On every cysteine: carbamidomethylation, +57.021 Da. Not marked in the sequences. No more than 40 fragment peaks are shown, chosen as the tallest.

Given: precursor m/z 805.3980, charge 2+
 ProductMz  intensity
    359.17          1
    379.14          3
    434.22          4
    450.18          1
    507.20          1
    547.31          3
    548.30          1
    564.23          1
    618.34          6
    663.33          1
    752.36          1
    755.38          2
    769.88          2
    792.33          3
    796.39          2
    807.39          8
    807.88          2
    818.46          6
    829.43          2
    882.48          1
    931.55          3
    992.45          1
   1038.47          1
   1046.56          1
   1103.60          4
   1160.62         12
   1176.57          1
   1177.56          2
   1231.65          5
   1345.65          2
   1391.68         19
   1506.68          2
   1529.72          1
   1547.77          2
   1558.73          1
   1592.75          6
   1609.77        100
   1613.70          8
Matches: {"AFCAGGDIK[+72.0211]ALSEAK": "90%"}
Molecular formula: C69H112N18O24S
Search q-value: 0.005
Protein's organism: Mus musculus
Order taken from the database: S12-K15
Assignments: 379.14 [b3], 434.22 [y4], 450.18 [b4], 507.20 [b5], 547.31 [y5], 564.23 [b6], 618.34 [y6], 769.88 [y14^2+], 792.33 [b8], 796.39 [precursor-H2O^2+], 818.46 [y7], 931.55 [y8], 992.45 [b9], 1046.56 [y9], 1103.60 [y10], 1160.62 [y11], 1176.57 [b11], 1231.65 [y12], 1391.68 [y13]

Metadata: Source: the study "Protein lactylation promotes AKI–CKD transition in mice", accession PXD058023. The sample under study is from Mus musculus. The sample: material: kidney. Digestion was done with trypsin. Analysis was carried out on timsTOF Pro. Charge deconvolution was applied to those fragments whose charge was readable.